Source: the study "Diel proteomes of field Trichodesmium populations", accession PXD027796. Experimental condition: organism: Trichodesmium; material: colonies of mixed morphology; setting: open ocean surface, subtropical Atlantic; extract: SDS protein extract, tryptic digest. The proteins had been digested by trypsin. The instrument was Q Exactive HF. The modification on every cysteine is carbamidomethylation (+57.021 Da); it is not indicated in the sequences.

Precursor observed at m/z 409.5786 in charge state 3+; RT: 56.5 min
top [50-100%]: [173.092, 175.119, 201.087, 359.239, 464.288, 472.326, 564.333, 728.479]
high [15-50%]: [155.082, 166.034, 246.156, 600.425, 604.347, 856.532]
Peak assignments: 173.092 = AE-CO internal; 175.119 = y1; 201.087 = AE internal; 246.156 = y2; 359.239 = y3; 464.288 = y8++; 472.326 = y4; 564.333 = y10++; 600.425 = y5; 728.479 = y6; 856.532 = y7
Matches:
- VAEAQQKLLAR: 0.99
Modifications: none | Mass error: -0.2 ppm | Neutral mass: 1225.714 Da | Order not shown by the fragments: A2-E3